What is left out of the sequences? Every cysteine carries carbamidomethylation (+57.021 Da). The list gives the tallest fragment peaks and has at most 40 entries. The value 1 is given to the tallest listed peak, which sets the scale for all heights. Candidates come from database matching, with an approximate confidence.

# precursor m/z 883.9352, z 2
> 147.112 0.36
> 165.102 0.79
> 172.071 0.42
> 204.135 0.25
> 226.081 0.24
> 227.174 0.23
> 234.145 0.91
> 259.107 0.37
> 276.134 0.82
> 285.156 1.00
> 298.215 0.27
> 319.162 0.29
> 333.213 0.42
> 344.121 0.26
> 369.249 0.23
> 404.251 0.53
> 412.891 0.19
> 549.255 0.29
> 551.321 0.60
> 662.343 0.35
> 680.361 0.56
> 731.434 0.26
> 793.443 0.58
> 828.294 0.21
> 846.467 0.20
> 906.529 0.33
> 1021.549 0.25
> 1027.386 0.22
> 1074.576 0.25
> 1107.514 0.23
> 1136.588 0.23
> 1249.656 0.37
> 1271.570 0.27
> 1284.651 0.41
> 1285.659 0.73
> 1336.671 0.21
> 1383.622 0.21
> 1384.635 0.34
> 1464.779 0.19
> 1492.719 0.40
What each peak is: y1 +K (147.11); y2 +G (204.14); y3 +D (319.16); y5 +TE (549.26); y6 +I (662.34); y10 (1107.51); y12 +LY (1383.62); b2 +NG (172.07); b3 +L (285.16); y12 iso1 (1384.64)
Top candidate: NGLVLYCGDIITEDGK
Assignment confidence: secure, 99%
Modified residues: only the fixed ones
Error: +0.1 ppm
Share of listed intensity explained: 24%
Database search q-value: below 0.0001
Observed mass: 1765.856 Da

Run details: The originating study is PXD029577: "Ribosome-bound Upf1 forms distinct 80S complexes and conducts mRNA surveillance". The sample was obtained from Saccharomyces cerevisiae. The study asks when and how the nonsense-mediated mRNA decay factors Upf1, Upf2 and Upf3 associate with ribosomes in yeast. FLAG-tagged wild-type and mutant Upf proteins were immunopurified with their bound ribosomes, and the input and immunopurified ribosome fractions were analysed by mass spectrometry. Biological triplicates of each strain were measured in technical triplicate. Sample details: method: Orbitrap Fusion Lumos, C-terminal FLAG tag dataset. Proteins were subjected to digestion with trypsin.